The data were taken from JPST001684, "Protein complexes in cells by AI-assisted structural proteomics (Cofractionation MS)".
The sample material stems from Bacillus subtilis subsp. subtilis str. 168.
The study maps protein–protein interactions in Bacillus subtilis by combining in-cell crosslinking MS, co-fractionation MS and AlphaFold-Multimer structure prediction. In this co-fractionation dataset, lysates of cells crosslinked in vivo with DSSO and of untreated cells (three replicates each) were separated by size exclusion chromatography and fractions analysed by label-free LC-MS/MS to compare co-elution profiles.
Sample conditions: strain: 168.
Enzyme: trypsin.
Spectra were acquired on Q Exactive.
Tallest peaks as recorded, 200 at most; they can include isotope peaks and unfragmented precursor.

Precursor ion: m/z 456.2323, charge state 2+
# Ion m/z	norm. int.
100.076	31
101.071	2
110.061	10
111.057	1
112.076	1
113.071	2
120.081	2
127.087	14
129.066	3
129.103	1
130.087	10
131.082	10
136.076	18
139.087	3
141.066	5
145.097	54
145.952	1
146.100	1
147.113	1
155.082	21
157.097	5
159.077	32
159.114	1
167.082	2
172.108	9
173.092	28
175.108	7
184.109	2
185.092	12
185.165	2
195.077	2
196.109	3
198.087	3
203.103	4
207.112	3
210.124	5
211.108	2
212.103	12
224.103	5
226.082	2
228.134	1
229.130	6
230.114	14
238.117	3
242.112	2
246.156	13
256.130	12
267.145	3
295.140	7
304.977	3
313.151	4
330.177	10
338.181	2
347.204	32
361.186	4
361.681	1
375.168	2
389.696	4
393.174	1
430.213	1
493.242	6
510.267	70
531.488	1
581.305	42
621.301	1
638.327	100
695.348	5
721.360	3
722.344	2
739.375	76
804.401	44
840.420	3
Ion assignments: [(246.156, "y2"), (347.204, "y3"), (510.267, "y4"), (581.305, "y5"), (638.327, "y6"), (739.375, "y7"), (840.420, "y8"), (173.092, "b2"), (172.108, "y1-NH3"), (229.130, "y2-NH3"), (330.177, "y3-NH3"), (493.242, "y4-NH3"), (621.301, "y6-NH3"), (721.360, "y7-H2O"), (722.344, "y7-NH3"), (361.186, "y7-H2O^2"), (361.681, "y7-NH3^2"), (155.082, "b2-H2O"), (256.130, "b3-H2O"), (313.151, "b4-H2O"), (145.097, "a2"), (101.071, "internal-GA-CO"), (129.066, "internal-GA"), (131.082, "internal-TG-CO"), (141.066, "internal-TG-H2O"), (159.077, "internal-TG"), (175.108, "internal-TT-CO"), (185.092, "internal-TT-H2O"), (203.103, "internal-TT"), (212.103, "internal-TGA-H2O"), (230.114, "internal-TGA"), (136.076, "Imm-Y"), (146.100, "a2 M+1")]
Peptide candidates: {"ATTGAYTGR[Methyl]": 0.90}
Molecular formula: C38H62N12O14 | Precursor mass error: -0.9 ppm | Protein: Phosphoenolpyruvate carboxykinase (ATP) (pckA, P54418) | Residues: 48-56 | Observed mass: 910.450 Da | Residues whose order the peaks leave open: G8-R9